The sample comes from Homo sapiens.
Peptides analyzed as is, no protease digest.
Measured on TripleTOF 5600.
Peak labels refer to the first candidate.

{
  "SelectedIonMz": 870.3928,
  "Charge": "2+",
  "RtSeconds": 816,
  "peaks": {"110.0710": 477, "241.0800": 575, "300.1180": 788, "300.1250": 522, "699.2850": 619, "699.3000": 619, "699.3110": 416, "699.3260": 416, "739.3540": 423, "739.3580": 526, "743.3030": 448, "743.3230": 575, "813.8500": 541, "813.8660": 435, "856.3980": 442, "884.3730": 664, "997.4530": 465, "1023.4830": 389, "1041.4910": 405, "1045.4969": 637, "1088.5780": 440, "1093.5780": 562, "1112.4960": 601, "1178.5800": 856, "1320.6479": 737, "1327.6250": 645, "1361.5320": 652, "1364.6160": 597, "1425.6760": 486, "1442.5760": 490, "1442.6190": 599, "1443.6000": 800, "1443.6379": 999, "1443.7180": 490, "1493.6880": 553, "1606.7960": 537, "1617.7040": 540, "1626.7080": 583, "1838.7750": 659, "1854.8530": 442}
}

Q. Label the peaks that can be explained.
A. 110.0710 is immonium H | 300.1180 is int(PSD) | 699.3000 is y6 | 739.3540 is b14 2+ | 743.3230 is b7 | 813.8500 is y15 2+ | 856.3980 is b8 | 884.3730 is y8 | 997.4530 is y9 | 1023.4830 is b10-H2O | 1041.4910 is b10 | 1112.4960 is y10 | 1178.5800 is b11 | 1442.6190 is y13 | 1443.6000 is y13 M+1 | 1443.6379 is y13 M+1 | 1626.7080 is y15

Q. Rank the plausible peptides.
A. LPSDSQDLGQHGLEED
Reliability: 0.98

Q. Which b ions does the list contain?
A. b7, b8, b10, b11 and b14.

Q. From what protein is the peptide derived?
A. Serglycin (SRGN, P10124), residues 140 to 155.